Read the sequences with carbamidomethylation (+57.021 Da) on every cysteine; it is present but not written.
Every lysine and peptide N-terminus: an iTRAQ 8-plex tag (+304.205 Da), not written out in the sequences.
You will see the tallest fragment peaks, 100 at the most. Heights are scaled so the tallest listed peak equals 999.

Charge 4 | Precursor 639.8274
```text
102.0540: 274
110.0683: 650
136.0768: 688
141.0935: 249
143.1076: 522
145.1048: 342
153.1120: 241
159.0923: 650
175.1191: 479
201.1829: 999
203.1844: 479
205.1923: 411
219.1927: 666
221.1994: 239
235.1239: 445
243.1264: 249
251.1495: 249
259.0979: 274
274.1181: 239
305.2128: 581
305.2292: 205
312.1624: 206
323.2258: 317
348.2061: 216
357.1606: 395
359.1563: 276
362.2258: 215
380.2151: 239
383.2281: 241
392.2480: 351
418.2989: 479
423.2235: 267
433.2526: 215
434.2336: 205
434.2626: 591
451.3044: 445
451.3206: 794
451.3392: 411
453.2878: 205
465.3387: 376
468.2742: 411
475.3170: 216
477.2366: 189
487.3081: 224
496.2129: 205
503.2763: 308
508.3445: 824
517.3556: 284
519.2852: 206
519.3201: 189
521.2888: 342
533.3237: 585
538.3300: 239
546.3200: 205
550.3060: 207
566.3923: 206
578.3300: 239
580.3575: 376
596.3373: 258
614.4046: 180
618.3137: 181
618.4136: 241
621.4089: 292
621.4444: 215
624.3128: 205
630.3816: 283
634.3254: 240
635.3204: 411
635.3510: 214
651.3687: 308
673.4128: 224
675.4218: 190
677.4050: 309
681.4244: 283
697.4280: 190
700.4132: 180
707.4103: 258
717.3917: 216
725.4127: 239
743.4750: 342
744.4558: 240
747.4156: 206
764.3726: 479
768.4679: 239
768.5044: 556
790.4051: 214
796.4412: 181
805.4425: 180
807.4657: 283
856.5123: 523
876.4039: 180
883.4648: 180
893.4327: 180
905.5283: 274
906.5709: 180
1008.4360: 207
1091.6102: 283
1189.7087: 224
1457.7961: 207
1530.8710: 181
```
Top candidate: ESNEEDTEQVWHFLGK
Estimated probability: 0.99
Other contenders: n/a
Formula: C99[13C]14H170N28[15N]2O37 | Mass error: +2.0 ppm | Matched intensity: 25% | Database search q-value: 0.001 | Measured neutral mass: 2555.280 Da | Order taken from the database: T7-V10, F13-L14
Fragment assignments: Imm-E 102.05, Imm-W 159.09, cleaved tag 305.21, internal-TEQ 359.16, b1 434.26, y1 451.32, y5^2 453.29, b2-H2O 503.28, y2 508.34, b2 521.29, y6^2 546.32, b3-NH3 618.31, b3 635.32, y8-NH3^2 651.37, b4 764.37, y4 768.50, b5-NH3 876.40, b5 893.43, b6 1008.44, y6 1091.61

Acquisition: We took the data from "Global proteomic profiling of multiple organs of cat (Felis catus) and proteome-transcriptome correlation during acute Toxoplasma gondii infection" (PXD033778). The specimen is from Felis catus. The sample: time: 7 days post-infection. enzyme=trypsin. The data come from TripleTOF 5600.